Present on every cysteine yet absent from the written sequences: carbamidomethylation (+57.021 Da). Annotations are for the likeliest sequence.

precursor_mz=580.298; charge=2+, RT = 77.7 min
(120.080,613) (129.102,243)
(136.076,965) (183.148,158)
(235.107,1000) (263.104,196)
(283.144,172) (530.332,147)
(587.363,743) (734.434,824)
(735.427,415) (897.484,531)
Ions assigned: 120.080 -> imm F | 136.076 -> imm Y | 235.107 -> a2 | 263.104 -> b2 | 530.332 -> y3 | 587.363 -> y4 | 734.434 -> y5 | 897.484 -> y6
Leading candidate: DFYFGK[+114.0429]LR
Estimated confidence: very high, 99%
Molecular formula: C55H78N14O14; Matched intensity: 84%; Order not shown by the fragments: D1-F2, K6-R8

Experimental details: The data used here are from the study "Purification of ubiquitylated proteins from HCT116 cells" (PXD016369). The sample was prepared from Homo sapiens. Proteolytic enzyme: trypsin. Which instrument? Q Exactive.